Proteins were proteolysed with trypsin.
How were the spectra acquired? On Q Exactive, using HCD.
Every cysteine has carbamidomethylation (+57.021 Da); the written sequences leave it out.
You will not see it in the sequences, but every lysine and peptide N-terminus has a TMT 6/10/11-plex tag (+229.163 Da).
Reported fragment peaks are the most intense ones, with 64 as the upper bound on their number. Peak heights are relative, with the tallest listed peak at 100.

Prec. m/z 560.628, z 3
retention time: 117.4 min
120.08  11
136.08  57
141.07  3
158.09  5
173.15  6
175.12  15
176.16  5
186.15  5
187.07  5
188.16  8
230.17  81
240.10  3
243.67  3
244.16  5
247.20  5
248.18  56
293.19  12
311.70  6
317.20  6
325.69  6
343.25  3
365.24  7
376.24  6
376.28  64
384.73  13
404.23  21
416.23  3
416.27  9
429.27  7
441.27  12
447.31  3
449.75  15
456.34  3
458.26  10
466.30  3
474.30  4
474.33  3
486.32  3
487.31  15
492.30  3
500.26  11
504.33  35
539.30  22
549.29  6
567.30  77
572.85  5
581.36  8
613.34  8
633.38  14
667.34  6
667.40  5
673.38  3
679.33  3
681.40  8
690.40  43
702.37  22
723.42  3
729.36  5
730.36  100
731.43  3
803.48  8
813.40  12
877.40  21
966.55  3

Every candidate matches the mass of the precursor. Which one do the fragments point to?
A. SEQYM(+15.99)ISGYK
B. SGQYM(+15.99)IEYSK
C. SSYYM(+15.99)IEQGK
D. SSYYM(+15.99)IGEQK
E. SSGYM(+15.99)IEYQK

SSYYM(+15.99)IGEQK, labeled D.

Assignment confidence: 99%
Peak identities: 376.28 y1, 504.33 y2, 633.38 y3, 690.40 y4, 803.48 y5, 317.20 b1, 404.23 b2, 567.30 b3, 730.36 b4, 877.40 b5, 486.32 y2-H2O, 487.31 y2-NH3, 244.16 y2-NH3++, 549.29 b3-H2O, 813.40 b5-CH4SO, 376.24 a2, 539.30 a3, 702.37 a4, 187.07 internal-GE, 136.08 imm. Y, 230.17 cleaved tag